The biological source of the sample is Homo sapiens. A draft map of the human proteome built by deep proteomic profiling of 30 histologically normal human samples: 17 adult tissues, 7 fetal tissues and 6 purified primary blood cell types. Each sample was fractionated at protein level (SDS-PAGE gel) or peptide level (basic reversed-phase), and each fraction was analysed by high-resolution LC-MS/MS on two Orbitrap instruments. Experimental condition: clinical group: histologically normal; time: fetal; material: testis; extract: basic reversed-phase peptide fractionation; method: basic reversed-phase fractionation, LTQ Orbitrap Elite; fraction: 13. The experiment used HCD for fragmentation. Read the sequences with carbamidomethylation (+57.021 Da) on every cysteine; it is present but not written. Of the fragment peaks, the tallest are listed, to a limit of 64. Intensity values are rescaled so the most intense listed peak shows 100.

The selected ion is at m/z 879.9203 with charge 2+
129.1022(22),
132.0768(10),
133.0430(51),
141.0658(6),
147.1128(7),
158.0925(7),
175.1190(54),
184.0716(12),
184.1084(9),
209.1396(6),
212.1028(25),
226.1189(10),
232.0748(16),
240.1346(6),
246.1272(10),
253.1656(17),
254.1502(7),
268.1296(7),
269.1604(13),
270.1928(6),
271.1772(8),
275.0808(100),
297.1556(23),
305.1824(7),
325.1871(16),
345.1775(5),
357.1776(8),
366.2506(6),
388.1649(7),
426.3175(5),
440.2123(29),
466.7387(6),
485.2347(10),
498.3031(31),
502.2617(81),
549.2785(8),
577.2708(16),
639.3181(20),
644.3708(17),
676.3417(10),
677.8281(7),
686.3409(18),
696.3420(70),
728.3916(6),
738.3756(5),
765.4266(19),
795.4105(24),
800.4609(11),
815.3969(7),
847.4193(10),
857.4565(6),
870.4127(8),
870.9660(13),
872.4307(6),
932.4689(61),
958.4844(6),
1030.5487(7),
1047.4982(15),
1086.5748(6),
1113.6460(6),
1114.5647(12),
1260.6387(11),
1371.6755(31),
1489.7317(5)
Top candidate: (carb)-ACLPNLDHVGHPTER, probability 99%
Mods: carbamylation on the N-terminus
Precursor error: -0.4 ppm
From protein: NADH-cytochrome b5 reductase 3 (CYB5R3, P00387)
Position in protein: 283-297
Protein's organism: Homo sapiens
Measured neutral mass: 1757.826 Da
Residues the ladder does not order: A1-C2, P4-L6, P12-E14
Peaks accounted for: 133.04 (C(cam) immonium), 158.09 (y1-NH3), 175.12 (y1), 184.11 (internal PN-CO), 212.10 (internal PN), 275.08 (b2), 325.19 (internal LPN), 388.16 (b3), 440.21 (internal PNLD), 466.74 (y8++), 485.23 (y4-NH3), 502.26 (y4), 577.27 (internal PNLDH), 639.32 (y5), 676.34 (internal PNLDHV), 686.34 (y12++), 696.34 (y6), 795.41 (y7), 932.47 (y8), 1047.50 (y9), 1371.68 (y12)